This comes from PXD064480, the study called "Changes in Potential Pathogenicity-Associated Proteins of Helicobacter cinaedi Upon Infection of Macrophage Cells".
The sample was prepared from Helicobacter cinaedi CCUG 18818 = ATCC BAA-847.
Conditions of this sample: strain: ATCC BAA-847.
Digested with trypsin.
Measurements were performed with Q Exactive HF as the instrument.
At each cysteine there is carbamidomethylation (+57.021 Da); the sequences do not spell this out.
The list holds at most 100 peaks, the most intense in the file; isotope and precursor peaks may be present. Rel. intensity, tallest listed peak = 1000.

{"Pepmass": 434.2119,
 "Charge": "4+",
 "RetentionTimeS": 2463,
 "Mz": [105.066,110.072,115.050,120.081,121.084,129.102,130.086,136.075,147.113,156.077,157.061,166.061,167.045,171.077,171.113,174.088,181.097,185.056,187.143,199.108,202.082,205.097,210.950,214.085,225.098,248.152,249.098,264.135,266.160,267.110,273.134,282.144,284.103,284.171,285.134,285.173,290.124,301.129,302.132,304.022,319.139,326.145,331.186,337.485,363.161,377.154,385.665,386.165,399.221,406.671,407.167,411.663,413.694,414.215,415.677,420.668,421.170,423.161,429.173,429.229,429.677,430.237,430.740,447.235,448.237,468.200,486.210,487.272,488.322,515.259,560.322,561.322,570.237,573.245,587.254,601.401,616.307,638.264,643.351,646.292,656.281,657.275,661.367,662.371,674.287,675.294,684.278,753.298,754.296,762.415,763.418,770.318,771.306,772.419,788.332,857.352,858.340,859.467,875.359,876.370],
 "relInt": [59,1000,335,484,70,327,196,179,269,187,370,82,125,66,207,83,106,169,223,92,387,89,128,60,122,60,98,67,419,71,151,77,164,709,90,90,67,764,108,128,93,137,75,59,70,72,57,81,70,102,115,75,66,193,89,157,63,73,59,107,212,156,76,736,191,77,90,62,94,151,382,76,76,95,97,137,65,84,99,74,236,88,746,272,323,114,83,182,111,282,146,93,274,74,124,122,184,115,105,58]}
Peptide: SNTSHFGGSPTTIYHK [secure, 99%]
Modified residues: none | Formula: C76H112N22O25 | Precursor error: +0.9 ppm
Fragment ions:
110.072,Imm-H
115.050,int(GG)
120.081,Imm-F
121.084,Imm-F 13C
129.102,y1-H2O
130.086,y1-NH3
136.075,Imm-Y
147.113,y1
171.113,int(PT-CO)
174.088,a2
181.097,int(PT-H2O)
185.056,b2-NH3
199.108,int(PT)
202.082,b2
205.097,int(FG)
225.098,int(SH)
266.160,y2-H2O
273.134,int(YH-CO)
284.171,y2
285.134,int(HF)
285.173,y2 13C
301.129,int(YH)
302.132,int(YH) 13C
326.145,int(TSH)
331.186,y5²⁺
385.665,b8-H2O²⁺
414.215,int(IYH)
429.677,b9-NH3²⁺
430.237,y7²⁺
430.740,y7²⁺ 13C
447.235,y3
448.237,y3 13C
515.259,int(TIYH)
560.322,y4
561.322,y4 13C
643.351,y5-H2O
646.292,a6
656.281,b6-H2O
661.367,y5
662.371,y5 13C
674.287,b6
675.294,b6 13C
762.415,y6
763.418,y6 13C
770.318,b8-H2O
771.306,b8-NH3
788.332,b8
857.352,b9-H2O
858.340,b9-NH3
859.467,y7
875.359,b9
876.370,b9 13C